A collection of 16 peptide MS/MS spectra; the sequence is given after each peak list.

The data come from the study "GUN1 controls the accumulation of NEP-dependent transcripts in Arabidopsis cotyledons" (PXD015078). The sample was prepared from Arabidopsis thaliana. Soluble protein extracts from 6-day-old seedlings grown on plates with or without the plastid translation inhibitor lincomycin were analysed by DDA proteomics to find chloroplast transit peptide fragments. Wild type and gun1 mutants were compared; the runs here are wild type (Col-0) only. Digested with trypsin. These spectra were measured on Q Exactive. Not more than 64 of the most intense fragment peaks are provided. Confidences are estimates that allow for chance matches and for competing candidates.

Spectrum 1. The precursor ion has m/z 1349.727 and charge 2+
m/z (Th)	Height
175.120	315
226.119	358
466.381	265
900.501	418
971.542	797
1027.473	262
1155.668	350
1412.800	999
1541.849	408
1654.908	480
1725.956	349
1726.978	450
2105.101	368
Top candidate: LGPQAQTNYALEGSIAIAGAAVQWLR
Confidence in the match: 90%
Not ruled out: none
Modifications: none
Theoretical neutral mass: 2697.4238 Da
Labelled peaks:
| m/z | ion |
|---|---|
| 175.12 | y1 |
| 900.50 | y8 |
| 971.54 | y9 |
| 1155.67 | y11 |
| 1412.80 | y14 |
| 1541.85 | y15 |
| 1654.91 | y16 |
| 1725.96 | y17 |
| 1027.47 | b10-NH3 |
| 226.12 | int(PQ) |

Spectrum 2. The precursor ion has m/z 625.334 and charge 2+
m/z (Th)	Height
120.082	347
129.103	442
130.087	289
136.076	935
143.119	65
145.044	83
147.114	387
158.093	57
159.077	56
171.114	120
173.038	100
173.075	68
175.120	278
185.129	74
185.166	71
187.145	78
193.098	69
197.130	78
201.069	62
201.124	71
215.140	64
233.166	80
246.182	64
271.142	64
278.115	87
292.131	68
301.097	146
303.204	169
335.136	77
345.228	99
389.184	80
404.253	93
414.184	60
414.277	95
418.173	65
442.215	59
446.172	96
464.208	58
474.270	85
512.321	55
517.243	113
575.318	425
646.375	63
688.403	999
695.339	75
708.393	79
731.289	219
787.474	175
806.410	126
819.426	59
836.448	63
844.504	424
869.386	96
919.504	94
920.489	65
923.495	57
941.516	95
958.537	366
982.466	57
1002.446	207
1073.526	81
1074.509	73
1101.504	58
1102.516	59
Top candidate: AGYNGVITEAVR
Confidence in the match: 99%
Not ruled out: none
Modifications: none
Theoretical neutral mass: 1248.6463 Da
Labelled peaks:
| m/z | ion |
|---|---|
| 175.12 | y1 |
| 345.23 | y3 |
| 474.27 | y4 |
| 575.32 | y5 |
| 688.40 | y6 |
| 787.47 | y7 |
| 958.54 | y9 |
| 292.13 | b3 |
| 158.09 | y1-NH3 |
| 941.52 | y9-NH3 |
| 446.17 | b5-NH3 |
| 143.12 | int(AV-CO) |
| 171.11 | int(AV) |
| 187.15 | int(IT-CO) |
| 197.13 | int(IT-H2O) |
| 215.14 | int(IT) |
| 271.14 | int(NGV) |
| 278.12 | int(YN) |
| 335.14 | int(GYN) |
| 136.08 | immonium Y |

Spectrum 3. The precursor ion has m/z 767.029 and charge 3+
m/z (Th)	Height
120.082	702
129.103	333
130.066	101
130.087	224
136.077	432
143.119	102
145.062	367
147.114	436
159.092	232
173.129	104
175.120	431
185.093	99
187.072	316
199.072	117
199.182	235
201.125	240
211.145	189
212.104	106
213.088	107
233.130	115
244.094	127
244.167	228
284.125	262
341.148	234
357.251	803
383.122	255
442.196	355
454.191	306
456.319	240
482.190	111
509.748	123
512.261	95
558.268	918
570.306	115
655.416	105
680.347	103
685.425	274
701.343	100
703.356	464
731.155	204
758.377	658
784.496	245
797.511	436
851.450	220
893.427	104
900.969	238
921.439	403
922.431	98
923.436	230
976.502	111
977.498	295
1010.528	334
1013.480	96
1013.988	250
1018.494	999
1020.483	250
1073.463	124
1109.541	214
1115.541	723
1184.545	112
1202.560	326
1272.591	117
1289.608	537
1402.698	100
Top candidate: SGEGPAGFGHLSSPPYGMTFFR
Confidence in the match: 99%
Not ruled out: none
Modifications: none
Theoretical neutral mass: 2298.0528 Da
Labelled peaks:
| m/z | ion |
|---|---|
| 175.12 | y1 |
| 570.31 | y4 |
| 701.34 | y5 |
| 758.38 | y6 |
| 921.44 | y7 |
| 1018.49 | y8 |
| 509.75 | y8 2+ |
| 1115.54 | y9 |
| 558.27 | y9 2+ |
| 1202.56 | y10 |
| 1289.61 | y11 |
| 1402.70 | y12 |
| 1013.48 | y19 2+ |
| 145.06 | b2 |
| 1184.55 | b13 |
| 1272.59 | y11-NH3 |
| 173.13 | int(LS-CO) |
| 185.09 | int(SP) |
| 187.07 | int(GE) |
| 201.13 | int(LS) |
| 244.09 | int(GEG) |
| 284.13 | int(EGP) |
| 341.15 | int(GEGP) |
| 120.08 | immonium F |
| 136.08 | immonium Y |

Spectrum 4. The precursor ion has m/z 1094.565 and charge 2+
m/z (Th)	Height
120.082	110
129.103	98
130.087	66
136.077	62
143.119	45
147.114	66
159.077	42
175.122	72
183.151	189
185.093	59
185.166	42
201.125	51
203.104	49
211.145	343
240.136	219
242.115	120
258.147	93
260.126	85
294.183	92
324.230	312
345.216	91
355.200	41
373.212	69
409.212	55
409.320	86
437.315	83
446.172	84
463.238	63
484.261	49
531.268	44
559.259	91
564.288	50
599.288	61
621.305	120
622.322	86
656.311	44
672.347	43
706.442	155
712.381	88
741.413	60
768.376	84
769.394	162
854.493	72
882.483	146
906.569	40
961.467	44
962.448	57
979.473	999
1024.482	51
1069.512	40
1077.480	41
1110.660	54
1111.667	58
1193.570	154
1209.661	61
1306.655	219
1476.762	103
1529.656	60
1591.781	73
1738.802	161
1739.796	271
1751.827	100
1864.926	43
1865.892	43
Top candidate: LPIIC[Carbamidomethyl]DGILVDPNFGTGC[Carbamidomethyl]VK
Confidence in the match: 99%
Not ruled out: none
Modifications: carbamidomethylation on C5 and carbamidomethylation on C18
Theoretical neutral mass: 2187.1068 Da
Labelled peaks:
| m/z | ion |
|---|---|
| 147.11 | y1 |
| 463.24 | y4 |
| 564.29 | y5 |
| 621.31 | y6 |
| 768.38 | y7 |
| 979.47 | y9 |
| 1193.57 | y11 |
| 1306.66 | y12 |
| 1476.76 | y14 |
| 1591.78 | y15 |
| 1751.83 | y16 |
| 1864.93 | y17 |
| 211.15 | b2 |
| 324.23 | b3 |
| 437.32 | b4 |
| 712.38 | b6 |
| 769.39 | b7 |
| 882.48 | b8 |
| 1209.66 | b11 |
| 129.10 | y1-H2O |
| 130.09 | y1-NH3 |
| 961.47 | y9-H2O |
| 962.45 | y9-NH3 |
| 1077.48 | y10-NH3 |
| 183.15 | a2 |
| 409.32 | a4 |
| 159.08 | int(GT) |
| 446.17 | int(IC[Carbamidomethyl]DG) |
| 484.26 | int(PIIC[Carbamidomethyl]) |
| 599.29 | int(PIIC[Carbamidomethyl]D) |
| 656.31 | int(PIIC[Carbamidomethyl]DG) |
| 120.08 | immonium F |

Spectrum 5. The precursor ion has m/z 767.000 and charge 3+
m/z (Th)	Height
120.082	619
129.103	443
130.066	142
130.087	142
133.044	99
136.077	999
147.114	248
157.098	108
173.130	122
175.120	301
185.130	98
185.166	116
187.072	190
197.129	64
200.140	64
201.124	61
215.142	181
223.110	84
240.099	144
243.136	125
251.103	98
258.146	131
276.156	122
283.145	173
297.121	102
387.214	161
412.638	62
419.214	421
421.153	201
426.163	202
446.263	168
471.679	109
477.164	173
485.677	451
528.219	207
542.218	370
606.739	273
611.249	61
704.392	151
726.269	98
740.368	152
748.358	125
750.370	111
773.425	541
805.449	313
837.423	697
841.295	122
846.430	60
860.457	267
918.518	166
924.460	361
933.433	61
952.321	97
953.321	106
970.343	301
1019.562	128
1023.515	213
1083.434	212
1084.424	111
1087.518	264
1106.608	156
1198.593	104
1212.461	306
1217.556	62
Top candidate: KDDDHDDELEYSPFM[Oxidation]GIEK
Confidence in the match: 99%
Not ruled out: none
Modifications: oxidation on M15
Theoretical neutral mass: 2297.9634 Da
Labelled peaks:
| m/z | ion |
|---|---|
| 147.11 | y1 |
| 276.16 | y2 |
| 446.26 | y4 |
| 740.37 | y6 |
| 837.42 | y7 |
| 419.21 | y7 2+ |
| 924.46 | y8 |
| 1087.52 | y9 |
| 611.25 | b5 |
| 726.27 | b6 |
| 841.30 | b7 |
| 421.15 | b7 2+ |
| 970.34 | b8 |
| 485.68 | b8 2+ |
| 1083.43 | b9 |
| 542.22 | b9 2+ |
| 1212.46 | b10 |
| 606.74 | b10 2+ |
| 129.10 | y1-H2O |
| 130.09 | y1-NH3 |
| 258.15 | y2-H2O |
| 130.07 | y2-NH3 2+ |
| 773.43 | y7-CH4SO |
| 387.21 | y7-CH4SO 2+ |
| 860.46 | y8-CH4SO |
| 1023.52 | y9-CH4SO |
| 297.12 | b5-H2O 2+ |
| 412.64 | b7-NH3 2+ |
| 952.32 | b8-H2O |
| 953.32 | b8-NH3 |
| 477.16 | b8-NH3 2+ |
| 215.14 | int(EL-CO) |
| 223.11 | int(YS-CO) |
| 243.14 | int(EL) |
| 251.10 | int(YS) |
| 120.08 | immonium F |
| 136.08 | immonium Y |

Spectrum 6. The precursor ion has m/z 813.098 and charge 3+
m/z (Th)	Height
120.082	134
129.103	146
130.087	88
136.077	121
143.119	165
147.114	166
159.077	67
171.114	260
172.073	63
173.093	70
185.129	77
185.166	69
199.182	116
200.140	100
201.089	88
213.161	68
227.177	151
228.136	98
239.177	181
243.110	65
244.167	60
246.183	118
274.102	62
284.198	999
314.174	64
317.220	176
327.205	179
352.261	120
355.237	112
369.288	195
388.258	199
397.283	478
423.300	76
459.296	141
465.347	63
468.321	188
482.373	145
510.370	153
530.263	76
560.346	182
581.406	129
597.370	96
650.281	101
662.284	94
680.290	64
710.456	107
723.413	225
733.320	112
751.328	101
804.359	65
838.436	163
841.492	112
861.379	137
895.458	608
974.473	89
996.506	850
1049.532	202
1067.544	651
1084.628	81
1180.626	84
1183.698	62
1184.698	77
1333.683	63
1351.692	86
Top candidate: GLLLLAEMSSAGNLATGDYTAAAVK
Confidence in the match: 99%
Not ruled out: none
Modifications: none
Theoretical neutral mass: 2436.2570 Da
Labelled peaks:
| m/z | ion |
|---|---|
| 147.11 | y1 |
| 246.18 | y2 |
| 317.22 | y3 |
| 388.26 | y4 |
| 459.30 | y5 |
| 560.35 | y6 |
| 723.41 | y7 |
| 838.44 | y8 |
| 895.46 | y9 |
| 996.51 | y10 |
| 1067.54 | y11 |
| 1180.63 | y12 |
| 1351.69 | y14 |
| 171.11 | b2 |
| 284.20 | b3 |
| 397.28 | b4 |
| 510.37 | b5 |
| 581.41 | b6 |
| 710.46 | b7 |
| 841.49 | b8 |
| 129.10 | y1-H2O |
| 130.09 | y1-NH3 |
| 1049.53 | y11-H2O |
| 1333.68 | y14-H2O |
| 143.12 | a2 |
| 369.29 | a4 |
| 482.37 | a5 |
| 159.08 | int(SA) |
| 172.07 | int(GN) |
| 173.09 | int(AT) |
| 185.13 | int(LA) |
| 199.18 | int(LL-CO) |
| 200.14 | int(NL-CO) |
| 201.09 | int(AE) |
| 227.18 | int(LL) |
| 228.14 | int(NL) |
| 243.11 | int(AGN) |
| 314.17 | int(LAE) |
| 136.08 | immonium Y |

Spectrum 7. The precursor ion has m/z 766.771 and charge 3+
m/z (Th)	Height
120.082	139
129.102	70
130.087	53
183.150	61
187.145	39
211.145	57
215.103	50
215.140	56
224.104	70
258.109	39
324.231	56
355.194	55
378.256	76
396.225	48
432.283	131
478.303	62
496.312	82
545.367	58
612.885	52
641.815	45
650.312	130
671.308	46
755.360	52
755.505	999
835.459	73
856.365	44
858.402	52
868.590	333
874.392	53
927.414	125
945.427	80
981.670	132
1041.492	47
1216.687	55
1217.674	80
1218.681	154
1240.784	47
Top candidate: TGSGNTGIGEALGTTLLPLLTAIK
Confidence in the match: 90%
Not ruled out: none
Modifications: none
Theoretical neutral mass: 2297.2842 Da
Labelled peaks:
| m/z | ion |
|---|---|
| 432.28 | y4 |
| 545.37 | y5 |
| 755.51 | y7 |
| 378.26 | y7 2+ |
| 868.59 | y8 |
| 981.67 | y9 |
| 1240.78 | y12 |
| 874.39 | b10 |
| 945.43 | b11 |
| 129.10 | y1-H2O |
| 130.09 | y1-NH3 |
| 927.41 | b11-H2O |
| 1041.49 | b12-NH3 |
| 183.15 | int(LP-CO) |
| 187.15 | int(TL-CO) |
| 211.15 | int(LP) |
| 215.14 | int(TL) |
| 258.11 | int(GEA) |
| 324.23 | int(LLP) |
| 496.31 | int(PLLTA) |

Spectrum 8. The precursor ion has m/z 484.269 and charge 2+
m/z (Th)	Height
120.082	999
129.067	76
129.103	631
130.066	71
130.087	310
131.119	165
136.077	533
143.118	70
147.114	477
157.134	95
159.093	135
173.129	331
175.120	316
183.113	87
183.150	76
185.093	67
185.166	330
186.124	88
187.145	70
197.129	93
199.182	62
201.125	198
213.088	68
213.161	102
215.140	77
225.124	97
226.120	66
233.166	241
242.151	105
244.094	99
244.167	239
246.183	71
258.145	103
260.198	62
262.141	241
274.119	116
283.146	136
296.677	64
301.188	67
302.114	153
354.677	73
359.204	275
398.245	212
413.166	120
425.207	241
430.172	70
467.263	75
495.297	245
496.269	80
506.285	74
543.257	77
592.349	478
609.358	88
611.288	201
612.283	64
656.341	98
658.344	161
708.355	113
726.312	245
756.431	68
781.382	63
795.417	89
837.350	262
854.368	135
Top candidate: IFDPPPPGK
Confidence in the match: 99%
Not ruled out: none
Modifications: none
Theoretical neutral mass: 966.5175 Da
Labelled peaks:
| m/z | ion |
|---|---|
| 147.11 | y1 |
| 301.19 | y3 |
| 398.25 | y4 |
| 495.30 | y5 |
| 592.35 | y6 |
| 296.68 | y6 2+ |
| 129.10 | y1-H2O |
| 130.09 | y1-NH3 |
| 186.12 | y2-H2O |
| 233.17 | a2 |
| 120.08 | immonium F |

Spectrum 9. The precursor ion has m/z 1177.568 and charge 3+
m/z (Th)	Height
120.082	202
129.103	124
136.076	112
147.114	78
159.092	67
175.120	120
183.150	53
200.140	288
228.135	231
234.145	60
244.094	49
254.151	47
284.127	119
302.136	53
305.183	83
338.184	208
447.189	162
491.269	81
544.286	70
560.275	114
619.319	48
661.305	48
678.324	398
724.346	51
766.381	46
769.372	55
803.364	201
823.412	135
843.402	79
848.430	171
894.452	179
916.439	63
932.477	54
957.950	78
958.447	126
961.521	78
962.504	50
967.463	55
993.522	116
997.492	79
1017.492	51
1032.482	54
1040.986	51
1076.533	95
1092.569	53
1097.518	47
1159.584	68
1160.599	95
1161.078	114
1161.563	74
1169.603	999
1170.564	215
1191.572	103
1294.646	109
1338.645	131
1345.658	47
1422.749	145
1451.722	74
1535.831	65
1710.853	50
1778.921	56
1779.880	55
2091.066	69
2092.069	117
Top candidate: ILDFFSHHPESLNM[Oxidation]FTFLFDDIGIPQDYR
Confidence in the match: 90%
Not ruled out: none
Modifications: oxidation on M14
Theoretical neutral mass: 3529.6653 Da
Labelled peaks:
| m/z | ion |
|---|---|
| 175.12 | y1 |
| 338.18 | y2 |
| 678.32 | y5 |
| 848.43 | y7 |
| 961.52 | y8 |
| 1076.53 | y9 |
| 1191.57 | y10 |
| 1338.65 | y11 |
| 1451.72 | y12 |
| 997.49 | b8 |
| 769.37 | b13 2+ |
| 916.44 | b15 2+ |
| 1170.56 | b19 2+ |
| 661.31 | y5-NH3 |
| 957.95 | b16-H2O 2+ |
| 958.45 | b16-NH3 2+ |
| 1161.56 | b19-H2O 2+ |
| 120.08 | immonium F |
| 136.08 | immonium Y |

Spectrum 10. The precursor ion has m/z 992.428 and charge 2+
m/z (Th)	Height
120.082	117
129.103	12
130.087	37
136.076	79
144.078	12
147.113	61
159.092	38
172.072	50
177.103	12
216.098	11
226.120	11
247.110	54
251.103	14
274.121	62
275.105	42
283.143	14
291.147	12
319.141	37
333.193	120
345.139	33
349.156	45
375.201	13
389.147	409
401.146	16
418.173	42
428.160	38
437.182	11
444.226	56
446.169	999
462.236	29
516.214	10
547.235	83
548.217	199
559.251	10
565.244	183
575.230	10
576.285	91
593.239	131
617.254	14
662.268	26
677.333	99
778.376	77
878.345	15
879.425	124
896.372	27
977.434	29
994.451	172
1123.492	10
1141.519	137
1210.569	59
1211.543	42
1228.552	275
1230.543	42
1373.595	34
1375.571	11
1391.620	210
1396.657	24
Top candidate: [Gln->pyro-Glu]-QYNGFYSFDTTTNEWK
Confidence in the match: 99%
Not ruled out: none
Modifications: cyclisation to pyroglutamate on the N-terminus
Theoretical neutral mass: 1982.8323 Da
Labelled peaks:
| m/z | ion |
|---|---|
| 147.11 | y1 |
| 333.19 | y2 |
| 462.24 | y3 |
| 576.29 | y4 |
| 677.33 | y5 |
| 778.38 | y6 |
| 879.43 | y7 |
| 994.45 | y8 |
| 1141.52 | y9 |
| 1228.55 | y10 |
| 1391.62 | y11 |
| 275.11 | b2 |
| 389.15 | b3 |
| 446.17 | b4 |
| 593.24 | b5 |
| 129.10 | y1-H2O |
| 130.09 | y1-NH3 |
| 444.23 | y3-H2O |
| 559.25 | y4-NH3 |
| 977.43 | y8-NH3 |
| 1373.60 | y11-H2O |
| 428.16 | b4-H2O |
| 575.23 | b5-H2O |
| 247.11 | a2 |
| 418.17 | a4 |
| 565.24 | a5 |
| 144.08 | int(NG-CO) |
| 172.07 | int(NG) |
| 216.10 | int(TN) |
| 251.10 | int(YS) |
| 319.14 | int(NGF) |
| 345.14 | int(TNE) |
| 120.08 | immonium F |
| 136.08 | immonium Y |
| 159.09 | immonium W |

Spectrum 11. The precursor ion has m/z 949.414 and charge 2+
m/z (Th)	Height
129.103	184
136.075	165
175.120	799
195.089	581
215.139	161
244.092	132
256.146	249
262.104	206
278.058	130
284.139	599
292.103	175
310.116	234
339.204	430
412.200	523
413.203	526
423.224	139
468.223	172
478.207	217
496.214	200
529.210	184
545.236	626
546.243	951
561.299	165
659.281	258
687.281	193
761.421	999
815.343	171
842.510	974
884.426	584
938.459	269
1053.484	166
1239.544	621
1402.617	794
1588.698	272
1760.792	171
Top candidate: HGDSVYGEDTQC[Carbamidomethyl]VGFAR
Confidence in the match: 90%
Not ruled out: none
Modifications: carbamidomethylation on C12
Theoretical neutral mass: 1896.8061 Da
Labelled peaks:
| m/z | ion |
|---|---|
| 175.12 | y1 |
| 938.46 | y8 |
| 1053.48 | y9 |
| 1239.54 | y11 |
| 1402.62 | y12 |
| 1588.70 | y14 |
| 195.09 | b2 |
| 310.12 | b3 |
| 496.21 | b5 |
| 659.28 | b6 |
| 292.10 | b3-H2O |
| 478.21 | b5-H2O |
| 468.22 | a5 |
| 136.08 | immonium Y |

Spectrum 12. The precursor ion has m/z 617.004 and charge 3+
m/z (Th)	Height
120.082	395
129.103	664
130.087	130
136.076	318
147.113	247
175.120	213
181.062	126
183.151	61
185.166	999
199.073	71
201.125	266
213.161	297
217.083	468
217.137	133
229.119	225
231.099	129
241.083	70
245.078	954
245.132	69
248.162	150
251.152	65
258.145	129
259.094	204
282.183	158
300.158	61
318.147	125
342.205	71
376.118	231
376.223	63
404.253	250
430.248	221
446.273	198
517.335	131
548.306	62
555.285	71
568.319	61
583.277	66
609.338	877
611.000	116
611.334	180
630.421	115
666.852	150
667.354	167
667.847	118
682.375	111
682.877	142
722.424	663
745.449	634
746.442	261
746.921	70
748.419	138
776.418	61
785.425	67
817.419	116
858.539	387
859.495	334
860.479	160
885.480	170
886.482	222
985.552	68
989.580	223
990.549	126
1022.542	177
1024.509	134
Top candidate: EEVKDILYHLYVTAR
Confidence in the match: 99%
Not ruled out: none
Modifications: none
Theoretical neutral mass: 1847.9781 Da
Labelled peaks:
| m/z | ion |
|---|---|
| 175.12 | y1 |
| 446.27 | y4 |
| 609.34 | y5 |
| 722.42 | y6 |
| 430.25 | y7 2+ |
| 1022.54 | y8 |
| 568.32 | y9 2+ |
| 682.38 | y11 2+ |
| 860.48 | y14 2+ |
| 259.09 | b2 |
| 241.08 | b2-H2O |
| 583.28 | b5-H2O |
| 555.29 | b9-H2O 2+ |
| 231.10 | a2 |
| 611.00 | p-H2O 3+ |
| 342.21 | int(DIL) |
| 376.22 | int(LYV) |
| 136.08 | immonium Y |
| 611.33 | p-H2O 3+ isotope |
| 682.88 | y11 2+ isotope |

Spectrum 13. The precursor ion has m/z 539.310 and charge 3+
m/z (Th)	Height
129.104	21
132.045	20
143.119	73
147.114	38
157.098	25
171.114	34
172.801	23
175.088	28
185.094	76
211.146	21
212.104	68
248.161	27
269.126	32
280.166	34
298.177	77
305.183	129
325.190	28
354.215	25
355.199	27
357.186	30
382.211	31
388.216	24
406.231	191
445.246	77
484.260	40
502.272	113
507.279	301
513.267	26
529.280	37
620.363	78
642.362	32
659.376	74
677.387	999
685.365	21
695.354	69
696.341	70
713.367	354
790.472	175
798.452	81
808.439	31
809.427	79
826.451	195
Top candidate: SPLFGPNLLGITTGTK
Confidence in the match: 99%
Not ruled out: none
Modifications: none
Theoretical neutral mass: 1614.8981 Da
Labelled peaks:
| m/z | ion |
|---|---|
| 147.11 | y1 |
| 248.16 | y2 |
| 305.18 | y3 |
| 406.23 | y4 |
| 507.28 | y5 |
| 620.36 | y6 |
| 677.39 | y7 |
| 790.47 | y8 |
| 185.09 | b2 |
| 298.18 | b3 |
| 445.25 | b4 |
| 502.27 | b5 |
| 713.37 | b7 |
| 826.45 | b8 |
| 129.10 | y1-H2O |
| 388.22 | y4-H2O |
| 659.38 | y7-H2O |
| 280.17 | b3-H2O |
| 484.26 | b5-H2O |
| 695.35 | b7-H2O |
| 696.34 | b7-NH3 |
| 808.44 | b8-H2O |
| 809.43 | b8-NH3 |
| 157.10 | a2 |
| 798.45 | a8 |
| 143.12 | int(LG-CO) |
| 171.11 | int(LG) |
| 211.15 | int(PL) |
| 212.10 | int(PN) |
| 269.13 | int(GPN) |
| 325.19 | int(PNL) |
| 382.21 | int(GPNL) |

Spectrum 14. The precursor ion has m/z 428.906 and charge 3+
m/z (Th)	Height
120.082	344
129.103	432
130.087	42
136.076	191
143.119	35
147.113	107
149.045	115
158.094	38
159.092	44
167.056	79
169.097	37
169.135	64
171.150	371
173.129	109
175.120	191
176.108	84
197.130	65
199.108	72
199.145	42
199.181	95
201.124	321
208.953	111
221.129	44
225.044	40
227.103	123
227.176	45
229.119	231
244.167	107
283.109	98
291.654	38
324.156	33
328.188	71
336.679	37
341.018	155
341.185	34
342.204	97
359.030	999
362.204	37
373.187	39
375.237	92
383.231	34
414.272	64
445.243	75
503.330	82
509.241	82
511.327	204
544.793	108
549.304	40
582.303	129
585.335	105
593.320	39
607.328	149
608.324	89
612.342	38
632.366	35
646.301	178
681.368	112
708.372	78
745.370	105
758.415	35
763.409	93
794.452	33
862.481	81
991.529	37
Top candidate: VPPEVMESIRK
Confidence in the match: 90%
Not ruled out: none
Modifications: none
Theoretical neutral mass: 1283.6908 Da
Labelled peaks:
| m/z | ion |
|---|---|
| 147.11 | y1 |
| 503.33 | y4 |
| 632.37 | y5 |
| 763.41 | y6 |
| 862.48 | y7 |
| 991.53 | y8 |
| 544.79 | y9 2+ |
| 593.32 | y10 2+ |
| 197.13 | b2 |
| 129.10 | y1-H2O |
| 130.09 | y1-NH3 |
| 169.14 | a2 |

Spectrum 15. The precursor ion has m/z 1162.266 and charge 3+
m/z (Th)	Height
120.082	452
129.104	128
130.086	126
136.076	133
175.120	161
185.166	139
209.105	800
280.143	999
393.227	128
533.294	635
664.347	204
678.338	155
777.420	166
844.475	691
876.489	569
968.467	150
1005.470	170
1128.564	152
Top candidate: AHAIGVDLVSFDEALATADFISLHM[Oxidation]PLTPTTSK
Confidence in the match: 90%
Not ruled out: none
Modifications: oxidation on M25
Theoretical neutral mass: 3483.7596 Da
Labelled peaks:
| m/z | ion |
|---|---|
| 533.29 | y5 |
| 844.48 | y8 |
| 1128.56 | y10 |
| 209.11 | b2 |
| 280.14 | b3 |
| 393.23 | b4 |
| 664.35 | b7 |
| 777.42 | b8 |
| 876.49 | b9 |
| 129.10 | y1-H2O |
| 130.09 | y1-NH3 |
| 120.08 | immonium F |

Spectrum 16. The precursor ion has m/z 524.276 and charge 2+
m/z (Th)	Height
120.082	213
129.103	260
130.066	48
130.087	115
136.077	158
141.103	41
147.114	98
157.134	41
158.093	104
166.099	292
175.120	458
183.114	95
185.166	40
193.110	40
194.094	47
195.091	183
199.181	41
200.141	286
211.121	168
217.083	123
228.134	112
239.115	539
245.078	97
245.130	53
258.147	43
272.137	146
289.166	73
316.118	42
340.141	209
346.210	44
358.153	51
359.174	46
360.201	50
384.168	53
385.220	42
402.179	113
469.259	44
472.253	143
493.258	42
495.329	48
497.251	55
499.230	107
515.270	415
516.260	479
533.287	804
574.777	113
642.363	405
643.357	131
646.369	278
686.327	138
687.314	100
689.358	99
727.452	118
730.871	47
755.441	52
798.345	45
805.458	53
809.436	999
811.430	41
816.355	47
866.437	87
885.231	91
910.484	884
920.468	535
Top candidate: HTYIPFNR
Confidence in the match: 99%
Not ruled out: none
Modifications: none
Theoretical neutral mass: 1046.5298 Da
Labelled peaks:
| m/z | ion |
|---|---|
| 175.12 | y1 |
| 289.17 | y2 |
| 533.29 | y4 |
| 646.37 | y5 |
| 809.44 | y6 |
| 910.48 | y7 |
| 239.12 | b2 |
| 402.18 | b3 |
| 515.27 | b4 |
| 158.09 | y1-NH3 |
| 272.14 | y2-NH3 |
| 516.26 | y4-NH3 |
| 384.17 | b3-H2O |
| 497.25 | b4-H2O |
| 211.12 | a2 |
| 245.13 | int(PF) |
| 359.17 | int(PFN) |
| 120.08 | immonium F |
| 136.08 | immonium Y |